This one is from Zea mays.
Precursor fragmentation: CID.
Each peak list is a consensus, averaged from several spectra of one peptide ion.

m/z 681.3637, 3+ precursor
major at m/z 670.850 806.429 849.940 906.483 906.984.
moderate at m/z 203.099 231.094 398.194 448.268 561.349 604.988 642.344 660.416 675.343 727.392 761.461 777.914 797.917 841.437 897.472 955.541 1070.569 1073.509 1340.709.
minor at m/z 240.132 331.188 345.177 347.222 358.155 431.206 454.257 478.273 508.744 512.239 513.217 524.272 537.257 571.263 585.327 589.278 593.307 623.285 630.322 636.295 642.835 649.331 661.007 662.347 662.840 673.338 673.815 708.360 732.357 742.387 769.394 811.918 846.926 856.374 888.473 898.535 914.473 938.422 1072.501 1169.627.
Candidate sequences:
#1 TELSGTIGNVDGHTVITSIK (very strong)
Modified residues: none | Calculated mass: 2041.0691 Da | Cleavages seen: 16 of 19 | Order not fixed by the main ion series: T1-E2, S18-K20
Ion assignments: [(347.222, "y3 +SIK"), (448.268, "y4 +T"), (561.349, "y5 +I"), (660.416, "y6 +V"), (761.461, "y7 +T"), (898.535, "y8 +H"), (955.541, "y9 +G"), (478.273, "y9(2+)"), (1070.569, "y10 +D"), (1169.627, "y11 +V"), (585.327, "y11(2+)"), (642.344, "y12(2+) +N"), (1340.709, "y13 +G"), (670.850, "y13(2+)"), (727.392, "y14(2+) +I"), (777.914, "y15(2+) +T"), (806.429, "y16(2+) +G"), (849.940, "y17(2+) +S"), (906.483, "y18(2+) +L"), (231.094, "b2 +TE"), (431.206, "b4 +LS"), (589.278, "b6 +GT"), (662.347, "y13-17(2+)"), (769.394, "y15-17(2+)"), (841.437, "y17-17(2+)"), (897.472, "y18-18(2+)"), (571.263, "b6-18"), (856.374, "b9-17"), (732.357, "b15-18(2+)"), (203.099, "a2"), (675.343, "p-18(3+)"), (642.835, "y12(2+) iso1"), (662.840, "y13-17(2+) iso1"), (906.984, "y18(2+) iso1")]